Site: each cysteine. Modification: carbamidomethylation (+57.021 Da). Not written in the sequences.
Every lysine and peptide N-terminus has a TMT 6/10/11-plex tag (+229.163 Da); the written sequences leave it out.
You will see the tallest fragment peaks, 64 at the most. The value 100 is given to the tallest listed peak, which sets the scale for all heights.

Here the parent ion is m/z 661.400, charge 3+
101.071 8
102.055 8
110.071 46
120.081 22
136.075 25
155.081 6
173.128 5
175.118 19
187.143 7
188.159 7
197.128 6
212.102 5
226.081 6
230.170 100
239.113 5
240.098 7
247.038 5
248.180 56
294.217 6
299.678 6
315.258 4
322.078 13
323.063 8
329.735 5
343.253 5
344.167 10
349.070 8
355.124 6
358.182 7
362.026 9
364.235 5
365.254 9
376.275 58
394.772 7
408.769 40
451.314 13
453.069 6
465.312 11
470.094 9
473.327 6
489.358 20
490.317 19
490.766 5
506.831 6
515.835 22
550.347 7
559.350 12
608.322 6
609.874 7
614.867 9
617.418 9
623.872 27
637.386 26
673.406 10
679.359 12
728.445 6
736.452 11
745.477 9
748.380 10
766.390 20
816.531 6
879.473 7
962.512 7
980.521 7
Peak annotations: y1+ +K at 376.275, y2+ +N at 490.317, y3+ +F at 637.386, y4+ +V at 736.452, b1++ +K at 294.217, b2++ +A at 329.735, b3++ +A at 365.254, b4+ +S at 816.531, b4++ at 408.769, b5++ +I at 465.312, b6++ +T at 515.835, b7++ +S at 559.350, b8++ +E at 623.872, b9++ +V at 673.406, b6-H2O++ at 506.831, b7-H2O++ at 550.347, b8-H2O++ at 614.867, immonium E at 102.055, immonium F at 120.081, tag ion at 230.170
Possible peptides: {"KAASITSEVFNK": 0.99}
Elemental formula: C81[13C]12H155N18[15N]3O25
Calculated monoisotopic mass: 1981.1817 Da
Matched intensity: 47%
Cleavages seen: 11 of 11
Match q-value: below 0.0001
Neutral mass: 1981.178 Da

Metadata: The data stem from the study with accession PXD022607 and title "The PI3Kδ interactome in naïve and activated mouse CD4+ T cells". Origin (species): Mus musculus. The sample: material: CD4+ T cell blasts; extract: streptavidin affinity purification; mixed: p110δ-AviTag vs control pull-down, unstimulated vs TCR-stimulated. Proteins were cut into peptides with trypsin. Acquisition: HCD on Q Exactive Plus.